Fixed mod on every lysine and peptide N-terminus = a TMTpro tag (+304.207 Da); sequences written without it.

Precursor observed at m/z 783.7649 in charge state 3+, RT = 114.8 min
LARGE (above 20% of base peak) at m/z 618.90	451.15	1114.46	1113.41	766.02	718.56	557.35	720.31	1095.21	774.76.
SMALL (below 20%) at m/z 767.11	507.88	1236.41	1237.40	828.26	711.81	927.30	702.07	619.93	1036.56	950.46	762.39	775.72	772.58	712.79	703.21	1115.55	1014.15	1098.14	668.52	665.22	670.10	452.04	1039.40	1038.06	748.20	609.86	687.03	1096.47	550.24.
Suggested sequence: YVFGGWVPLVM(+15.99)DDVK
Conf.: secure
Monoisotopic mass: 2348.2736 Da
Mass error: -0.3 ppm
Matched intensity: 44%
Bonds covered: 7 of 14
Stretches of unproven order: Y1-G5, P8-V10, M11-D12
Peak labels:
451.15	y1
452.04	y1 iso1
550.24	y2
557.35	b7++
609.86	y8-H2O++
618.90	y8++
665.22	y3
668.52	y9++
711.81	b10++
828.26	b5
927.30	y5
1113.41	b7
1236.41	y8
1237.40	y8 iso1

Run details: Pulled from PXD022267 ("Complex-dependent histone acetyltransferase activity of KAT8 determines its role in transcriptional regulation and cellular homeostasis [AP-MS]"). The sample comes from Homo sapiens. Sample conditions: strain: THP-1; material: cells, anti-FLAG immunoprecipitate; treatment: anti-FLAG pull-down; mixed bait: parental, FLAG-KANSL2, FLAG-KANSL3, FLAG-KAT8. Protease for the digest: trypsin. Instrument: Orbitrap Fusion Lumos; fragmentation: CID. Expect fragment mass errors of up to 0.5 m/z.